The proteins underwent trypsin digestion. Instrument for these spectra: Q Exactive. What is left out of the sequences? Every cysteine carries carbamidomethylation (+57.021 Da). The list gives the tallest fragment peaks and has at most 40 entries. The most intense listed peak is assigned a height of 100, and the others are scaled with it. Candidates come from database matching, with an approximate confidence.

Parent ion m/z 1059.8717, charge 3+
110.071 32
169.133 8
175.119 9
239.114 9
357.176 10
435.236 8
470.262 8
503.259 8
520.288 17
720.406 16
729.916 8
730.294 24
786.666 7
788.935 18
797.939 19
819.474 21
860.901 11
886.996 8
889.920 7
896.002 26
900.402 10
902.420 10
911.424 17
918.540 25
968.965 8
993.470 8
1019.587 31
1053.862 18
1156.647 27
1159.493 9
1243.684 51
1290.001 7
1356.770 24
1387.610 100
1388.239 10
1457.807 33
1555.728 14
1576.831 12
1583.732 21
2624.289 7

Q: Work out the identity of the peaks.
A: y1 at 175.119, y4 at 520.288, y6 at 720.406, y7 at 819.474, y8 at 918.540, y9 at 1019.587, y10 at 1156.647, y11 at 1243.684, y12 at 1356.770, y13 at 1457.807, y14++ at 797.939, y16++ at 896.002, b6 at 730.294, b8 at 900.402, b10 at 1159.493, b12 at 1387.610, b14 at 1583.732, b15++ at 860.901, b16++ at 911.424, y4-NH3 at 503.259, y14-H2O++ at 788.935, y16-H2O++ at 886.996, b16-H2O++ at 902.420, a14 at 1555.728, p-H2O+++ at 1053.862, internal HT at 239.114, internal PVHT at 435.236, imm(H) at 110.071

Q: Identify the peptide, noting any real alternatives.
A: SCRPNDVACVLDPVHTISHTVVSLPTFR (99%)

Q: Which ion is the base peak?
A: m/z 1387.610 = b12; the first 12 residues (SCRPNDVACVLD), charge 1+.

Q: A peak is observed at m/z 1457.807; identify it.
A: m/z 1457.807 corresponds to y13, i.e. the last 13 residues (TISHTVVSLPTFR), charge 1+.